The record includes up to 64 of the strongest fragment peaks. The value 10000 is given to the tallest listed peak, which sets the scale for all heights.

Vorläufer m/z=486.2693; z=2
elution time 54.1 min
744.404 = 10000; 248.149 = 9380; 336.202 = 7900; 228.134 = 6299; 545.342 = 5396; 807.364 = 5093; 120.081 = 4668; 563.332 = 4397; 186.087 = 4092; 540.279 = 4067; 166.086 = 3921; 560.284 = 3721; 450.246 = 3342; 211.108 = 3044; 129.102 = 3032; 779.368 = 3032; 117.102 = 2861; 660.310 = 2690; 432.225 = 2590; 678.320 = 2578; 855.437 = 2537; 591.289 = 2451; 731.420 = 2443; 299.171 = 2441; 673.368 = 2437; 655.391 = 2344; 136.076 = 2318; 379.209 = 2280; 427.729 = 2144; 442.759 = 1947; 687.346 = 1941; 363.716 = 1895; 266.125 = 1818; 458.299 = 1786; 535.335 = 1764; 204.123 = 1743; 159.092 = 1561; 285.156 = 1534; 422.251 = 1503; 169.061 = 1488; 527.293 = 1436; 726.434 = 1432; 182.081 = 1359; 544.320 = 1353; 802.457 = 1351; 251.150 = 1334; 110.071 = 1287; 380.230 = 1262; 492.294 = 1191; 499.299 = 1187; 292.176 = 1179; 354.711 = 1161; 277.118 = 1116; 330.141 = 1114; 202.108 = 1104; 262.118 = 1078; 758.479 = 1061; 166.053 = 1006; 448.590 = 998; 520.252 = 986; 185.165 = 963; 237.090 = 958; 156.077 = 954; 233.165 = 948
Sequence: VQALGAHLY
Posterior probability: 0.99
Calculated mass: 970.5236 Da
Share of listed intensity explained: 26%
Bond coverage: 5 of 8
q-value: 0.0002
Protein: C-1-tetrahydrofolate synthase, cytoplasmic (MTHFD1, P11586)
Protein positions: 394-402
Taxon: Homo sapiens
Annotation: [(110.071, "imm. H"), (136.076, "imm. Y"), (182.081, "y1"), (211.108, "b2-NH3"), (228.134, "b2"), (266.125, "int(GAH)"), (299.171, "b3"), (379.209, "int(LGAH)"), (432.225, "y3"), (560.284, "y5"), (673.368, "y6"), (744.404, "y7"), (855.437, "y8-NH3")]

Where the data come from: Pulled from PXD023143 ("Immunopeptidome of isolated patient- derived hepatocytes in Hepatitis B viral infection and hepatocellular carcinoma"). Species: Homo sapiens. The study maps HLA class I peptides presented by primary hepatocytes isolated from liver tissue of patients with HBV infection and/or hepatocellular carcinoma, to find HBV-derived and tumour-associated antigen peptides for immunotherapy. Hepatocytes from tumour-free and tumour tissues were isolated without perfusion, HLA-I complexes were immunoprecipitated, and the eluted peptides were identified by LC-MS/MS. Digestion protocol: none (no protease). Mass spectrometer Orbitrap Fusion Lumos, fragmentation HCD.